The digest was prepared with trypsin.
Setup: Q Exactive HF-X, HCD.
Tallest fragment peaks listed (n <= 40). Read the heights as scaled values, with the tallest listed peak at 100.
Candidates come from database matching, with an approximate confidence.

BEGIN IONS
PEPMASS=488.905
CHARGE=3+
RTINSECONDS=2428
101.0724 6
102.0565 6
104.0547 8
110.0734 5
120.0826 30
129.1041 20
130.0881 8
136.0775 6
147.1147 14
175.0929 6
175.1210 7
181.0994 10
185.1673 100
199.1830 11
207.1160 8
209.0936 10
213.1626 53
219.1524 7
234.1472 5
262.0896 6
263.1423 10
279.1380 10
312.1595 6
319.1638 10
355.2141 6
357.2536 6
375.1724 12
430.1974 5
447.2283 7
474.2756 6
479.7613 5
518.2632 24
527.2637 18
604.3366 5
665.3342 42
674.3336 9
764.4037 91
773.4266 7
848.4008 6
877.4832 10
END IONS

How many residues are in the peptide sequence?
Length: 13 residues.

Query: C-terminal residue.
Lysine, written K.

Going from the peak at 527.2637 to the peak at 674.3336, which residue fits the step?
Subtraction gives 147.0699, which matches the residue mass of phenylalanine (F) (147.0684).

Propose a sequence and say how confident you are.
M[Oxidation]NIIESSFGDHAK
ID confidence: confident, 99%

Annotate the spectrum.
147.11	y1
355.21	y3
527.26	y5
674.33	y6
848.40	y8
262.09	b2
375.17	b3
129.10	y1-18
130.09	y1-17
102.06	immonium E
104.05	immonium M
110.07	immonium H
120.08	immonium F
Looks chimeric with: VIVFAQGDK (2+, m/z 488.78): b2 213.16, y3 319.16, y4 447.23, y5 518.26, y6 665.33, y7 764.40, y8 877.48